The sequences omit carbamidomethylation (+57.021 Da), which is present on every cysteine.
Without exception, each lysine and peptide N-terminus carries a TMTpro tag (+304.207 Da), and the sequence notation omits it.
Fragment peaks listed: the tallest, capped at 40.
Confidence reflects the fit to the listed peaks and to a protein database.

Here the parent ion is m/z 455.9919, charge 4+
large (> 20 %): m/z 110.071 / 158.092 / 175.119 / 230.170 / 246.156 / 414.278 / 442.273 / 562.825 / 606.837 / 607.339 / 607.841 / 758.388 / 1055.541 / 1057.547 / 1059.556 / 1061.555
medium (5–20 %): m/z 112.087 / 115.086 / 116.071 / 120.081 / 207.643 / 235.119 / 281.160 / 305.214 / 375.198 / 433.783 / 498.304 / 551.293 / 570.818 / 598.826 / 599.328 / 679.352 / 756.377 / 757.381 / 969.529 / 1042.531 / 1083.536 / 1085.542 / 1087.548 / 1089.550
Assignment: HPHTEHVQQTFR (probable)
Mods: only the fixed ones; Molecular formula: C74[13C]7H122N24[15N]2O22; Monoisotopic mass: 1819.9403 Da; Intensity explained: 28%; Bond coverage: 4 of 11; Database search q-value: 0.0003; From protein: Heat shock protein beta-7 (HSPB7, Q9UBY9); Location: 154-165; Organism: Homo sapiens
Annotated peaks:
110.07,Imm-H
112.09,Imm-R-NH3
120.08,Imm-F
158.09,y1-NH3
175.12,y1
305.21,intact tag
414.28,a1
442.27,b1
551.29,y4
679.35,y5

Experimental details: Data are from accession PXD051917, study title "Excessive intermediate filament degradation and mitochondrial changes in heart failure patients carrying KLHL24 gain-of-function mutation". Species of origin: Homo sapiens. The study asks how a gain-of-function mutation in the ubiquitin ligase adaptor KLHL24 causes heart failure. It compares patient-derived induced pluripotent stem cell cardiomyocytes carrying the mutation with gene-repaired isogenic controls by TMT proteomics, and patient left ventricle tissue with control tissue by label-free proteomics. Cardiomyocytes were lysed in SDS, reduced, alkylated, digested with trypsin, labelled with TMTpro, pooled and split into 20 high-pH fractions. FFPE heart tissue was digested label-free. Both were run on nanoLC C18 with Orbitrap Exploris 480 DDA. Peptides were generated by digestion with trypsin. The instrument was Orbitrap Exploris 480, and the fragmentation method was HCD.